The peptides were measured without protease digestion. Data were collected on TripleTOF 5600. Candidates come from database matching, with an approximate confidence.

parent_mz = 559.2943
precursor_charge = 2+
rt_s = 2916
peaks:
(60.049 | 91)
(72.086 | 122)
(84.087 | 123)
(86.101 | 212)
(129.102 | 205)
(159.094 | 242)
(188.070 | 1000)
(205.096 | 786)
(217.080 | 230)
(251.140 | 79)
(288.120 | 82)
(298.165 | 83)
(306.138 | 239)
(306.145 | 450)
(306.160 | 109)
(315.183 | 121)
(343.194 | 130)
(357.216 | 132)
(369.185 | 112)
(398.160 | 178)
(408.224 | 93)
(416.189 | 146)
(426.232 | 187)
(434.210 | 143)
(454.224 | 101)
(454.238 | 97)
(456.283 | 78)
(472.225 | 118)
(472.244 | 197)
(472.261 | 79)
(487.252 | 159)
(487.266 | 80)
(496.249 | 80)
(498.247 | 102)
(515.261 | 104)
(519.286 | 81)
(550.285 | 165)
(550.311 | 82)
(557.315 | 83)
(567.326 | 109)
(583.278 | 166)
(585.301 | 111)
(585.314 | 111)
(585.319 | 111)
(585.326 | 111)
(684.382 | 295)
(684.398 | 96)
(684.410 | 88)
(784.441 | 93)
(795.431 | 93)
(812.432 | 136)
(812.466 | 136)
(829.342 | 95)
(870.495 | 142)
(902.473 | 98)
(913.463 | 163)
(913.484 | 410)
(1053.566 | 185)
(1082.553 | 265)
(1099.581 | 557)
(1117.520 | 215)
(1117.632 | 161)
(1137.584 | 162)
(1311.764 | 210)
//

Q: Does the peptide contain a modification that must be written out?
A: No modifications to list.

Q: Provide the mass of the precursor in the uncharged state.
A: 1116.574 Da, from (m/z − 1.00728) × 2.

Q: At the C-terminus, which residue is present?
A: Residue: tryptophan (W).

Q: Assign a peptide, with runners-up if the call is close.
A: KDLDLVQTW - 0.99

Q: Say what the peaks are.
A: y1 (205.096) | y2 (306.145) | b8 (913.484) | immonium W (159.094) | b4 (472.244) | prec-H2O 2+ (550.285) | y3-H2O (416.189) | y3 (434.210) | b7 (812.466) | b3 (357.216) | b5 (585.326) | b5-H2O (567.326) | y4-H2O (515.261) | b4-H2O (454.224) | b6 (684.398) | b7-NH3 (795.431)